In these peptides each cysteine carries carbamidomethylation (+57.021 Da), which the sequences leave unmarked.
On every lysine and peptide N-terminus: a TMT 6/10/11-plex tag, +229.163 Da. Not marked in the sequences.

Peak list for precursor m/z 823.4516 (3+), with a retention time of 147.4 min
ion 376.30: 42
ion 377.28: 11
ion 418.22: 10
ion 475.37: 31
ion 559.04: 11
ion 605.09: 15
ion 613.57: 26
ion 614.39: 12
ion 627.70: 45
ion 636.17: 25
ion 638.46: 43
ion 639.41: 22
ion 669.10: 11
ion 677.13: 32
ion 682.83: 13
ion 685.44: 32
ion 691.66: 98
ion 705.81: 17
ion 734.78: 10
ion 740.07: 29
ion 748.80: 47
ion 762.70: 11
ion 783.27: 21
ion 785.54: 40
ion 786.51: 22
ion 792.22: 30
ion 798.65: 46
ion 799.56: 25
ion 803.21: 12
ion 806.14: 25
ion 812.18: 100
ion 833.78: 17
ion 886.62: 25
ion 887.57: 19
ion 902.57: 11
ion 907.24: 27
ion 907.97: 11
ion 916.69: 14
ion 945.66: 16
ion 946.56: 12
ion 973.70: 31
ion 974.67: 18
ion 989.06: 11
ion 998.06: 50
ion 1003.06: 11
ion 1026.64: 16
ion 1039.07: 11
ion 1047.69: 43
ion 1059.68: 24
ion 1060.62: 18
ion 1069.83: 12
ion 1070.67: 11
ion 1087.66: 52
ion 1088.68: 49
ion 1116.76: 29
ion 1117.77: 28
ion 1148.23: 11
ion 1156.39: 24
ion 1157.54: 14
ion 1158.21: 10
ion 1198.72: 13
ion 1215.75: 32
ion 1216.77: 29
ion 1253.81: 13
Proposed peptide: TSPVAIFNGHQNSTFYVK
ID confidence: firm
Mods: only the fixed ones | Elemental formula: C108[13C]8H176N26[15N]2O31 | Theoretical neutral mass: 2467.3265 Da | Backbone bonds with an ion: 15 of 17 | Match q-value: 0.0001 | Protein's organism: Homo sapiens | Measured neutral mass: 2467.333 Da | Order not fixed by the main ion series: P3-A5
Annotation: 376.30 y1 +K, 475.37 y2 +V, 638.46 y3 +Y, 785.54 y4 +F, 886.62 y5 +T, 973.70 y6 +S, 1087.66 y7 +N, 1215.75 y8 +Q, 677.13 y9^2+ +H, 762.70 y11^2+ +NG, 1069.83 y17^2+, 418.22 b2 +TS, 685.44 b5 +PVA, 798.65 b6 +I, 945.66 b7 +F, 1059.68 b8 +N, 1116.76 b9 +G, 559.04 b9^2+, 1253.81 b10 +H, 627.70 b10^2+, 691.66 b11^2+ +Q, 748.80 b12^2+ +N, 792.22 b13^2+ +S, 1198.72 y8-17, 907.24 b15-18^2+, 377.28 y1 M+1, 639.41 y3 M+1, 786.51 y4 M+1, 799.56 b6 M+1, 946.56 b7 M+1, 974.67 y6 M+1, 1060.62 b8 M+1, 1216.77 y8 M+1

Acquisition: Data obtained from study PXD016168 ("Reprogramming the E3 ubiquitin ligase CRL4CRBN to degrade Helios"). Origin (species): Homo sapiens. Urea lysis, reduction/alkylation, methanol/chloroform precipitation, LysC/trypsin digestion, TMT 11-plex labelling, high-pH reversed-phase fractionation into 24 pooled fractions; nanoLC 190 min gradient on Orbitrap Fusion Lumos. Recorded for this sample: run type: fraction series; strain: Jurkat; material: cells; health: T-cell acute lymphoblastic leukemia cell line; time: 4 hours; tmt channels: vehicle (DMSO) x3, ALV1 1 µM, ALV2 1 µM; fraction: 19. Digest: trypsin. How were the spectra acquired? On Orbitrap Fusion Lumos, using CID. The fragment scans are low resolution (about ±0.5 m/z).